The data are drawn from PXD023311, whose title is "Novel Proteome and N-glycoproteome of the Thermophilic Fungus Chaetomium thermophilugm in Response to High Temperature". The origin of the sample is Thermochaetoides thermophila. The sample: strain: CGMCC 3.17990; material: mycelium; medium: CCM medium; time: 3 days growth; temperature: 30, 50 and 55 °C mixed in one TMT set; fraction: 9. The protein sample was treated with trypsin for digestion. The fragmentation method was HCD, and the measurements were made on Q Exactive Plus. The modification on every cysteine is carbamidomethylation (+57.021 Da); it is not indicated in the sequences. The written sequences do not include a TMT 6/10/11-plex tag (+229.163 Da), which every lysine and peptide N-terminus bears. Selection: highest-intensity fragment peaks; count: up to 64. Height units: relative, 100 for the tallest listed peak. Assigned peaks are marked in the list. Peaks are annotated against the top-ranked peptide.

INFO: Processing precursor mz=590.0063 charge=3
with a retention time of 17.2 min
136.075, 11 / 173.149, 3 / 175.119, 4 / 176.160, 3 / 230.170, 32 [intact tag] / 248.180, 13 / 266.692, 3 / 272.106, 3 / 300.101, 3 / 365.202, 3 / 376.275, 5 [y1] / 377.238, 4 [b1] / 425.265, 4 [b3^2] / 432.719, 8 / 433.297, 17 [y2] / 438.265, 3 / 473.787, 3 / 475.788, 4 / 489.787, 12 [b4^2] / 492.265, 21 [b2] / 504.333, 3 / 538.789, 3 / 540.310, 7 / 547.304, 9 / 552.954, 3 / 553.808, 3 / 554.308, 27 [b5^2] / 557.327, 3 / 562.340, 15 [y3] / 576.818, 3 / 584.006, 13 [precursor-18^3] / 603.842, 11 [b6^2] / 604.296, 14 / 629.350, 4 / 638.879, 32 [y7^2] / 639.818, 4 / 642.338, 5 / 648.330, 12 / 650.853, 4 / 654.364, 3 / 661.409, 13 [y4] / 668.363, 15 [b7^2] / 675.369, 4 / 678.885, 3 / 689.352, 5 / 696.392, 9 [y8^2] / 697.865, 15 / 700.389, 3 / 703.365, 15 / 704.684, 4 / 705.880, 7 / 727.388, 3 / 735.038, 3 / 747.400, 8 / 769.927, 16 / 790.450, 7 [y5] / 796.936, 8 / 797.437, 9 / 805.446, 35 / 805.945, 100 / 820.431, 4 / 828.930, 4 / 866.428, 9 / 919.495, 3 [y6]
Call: FDKEEVEGK
Match probability: 0.99
Mods: only the fixed ones
Bond coverage: 8 of 8
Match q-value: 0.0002
Source protein: DUF1772 domain-containing protein (CTHT_0056090, G0SC64)
Organism: Chaetomium thermophilum